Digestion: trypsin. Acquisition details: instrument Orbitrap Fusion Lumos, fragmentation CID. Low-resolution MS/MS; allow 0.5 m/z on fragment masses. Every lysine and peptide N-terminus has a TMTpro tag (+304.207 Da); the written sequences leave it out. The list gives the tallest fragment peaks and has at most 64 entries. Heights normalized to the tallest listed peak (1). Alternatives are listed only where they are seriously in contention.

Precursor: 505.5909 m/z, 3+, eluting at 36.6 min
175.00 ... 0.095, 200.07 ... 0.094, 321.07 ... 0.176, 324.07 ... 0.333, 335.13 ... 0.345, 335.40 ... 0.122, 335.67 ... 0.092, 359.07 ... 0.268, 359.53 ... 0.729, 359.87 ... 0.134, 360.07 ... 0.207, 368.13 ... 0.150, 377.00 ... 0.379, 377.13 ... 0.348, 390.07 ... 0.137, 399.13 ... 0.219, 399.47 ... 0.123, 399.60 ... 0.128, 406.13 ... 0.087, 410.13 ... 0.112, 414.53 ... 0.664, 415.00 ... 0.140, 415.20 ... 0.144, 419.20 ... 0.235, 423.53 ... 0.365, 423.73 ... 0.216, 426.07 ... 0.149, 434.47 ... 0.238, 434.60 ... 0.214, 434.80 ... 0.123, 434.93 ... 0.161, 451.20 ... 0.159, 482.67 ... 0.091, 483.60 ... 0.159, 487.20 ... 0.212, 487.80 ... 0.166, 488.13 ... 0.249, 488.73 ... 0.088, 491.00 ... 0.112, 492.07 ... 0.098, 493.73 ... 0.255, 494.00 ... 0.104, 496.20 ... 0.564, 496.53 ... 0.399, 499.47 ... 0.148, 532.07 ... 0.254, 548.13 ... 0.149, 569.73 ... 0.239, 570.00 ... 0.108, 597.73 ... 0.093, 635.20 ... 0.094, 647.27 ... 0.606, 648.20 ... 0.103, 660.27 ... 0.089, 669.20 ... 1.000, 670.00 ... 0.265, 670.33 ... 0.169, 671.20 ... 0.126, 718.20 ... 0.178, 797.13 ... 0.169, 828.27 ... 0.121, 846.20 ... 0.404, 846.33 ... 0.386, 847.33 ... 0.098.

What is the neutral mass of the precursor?
1513.751 Da [(m/z − 1.00728) × 3].

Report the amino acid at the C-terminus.
Arginine, written R.

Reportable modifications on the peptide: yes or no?
No, none to report.

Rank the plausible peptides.
1) NLDAQYEMAR (prob. 0.99)

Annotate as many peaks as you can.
{"175.00": "y1", "377.00": "y3", "669.20": "y5", "335.13": "y5^2", "399.13": "y6^2", "434.60": "y7^2", "419.20": "b1", "647.27": "b3", "846.33": "b5", "423.53": "b5^2", "569.73": "b7^2", "635.20": "b8^2", "359.07": "y3-H2O", "488.13": "y4-H2O", "414.53": "b5-H2O^2", "496.20": "b6-H2O^2", "648.20": "b3 13C", "847.33": "b5 13C"}

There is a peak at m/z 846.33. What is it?
What appears at m/z 846.33 is b5, namely the first 5 residues (NLDAQ), charge 1+.

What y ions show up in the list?
y1, y3, y5, y6 and y7.

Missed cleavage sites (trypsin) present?
No missed sites.

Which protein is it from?
Arginine/serine-rich coiled-coil protein 2 (RSRC2, Q7L4I2), residues 402 to 411.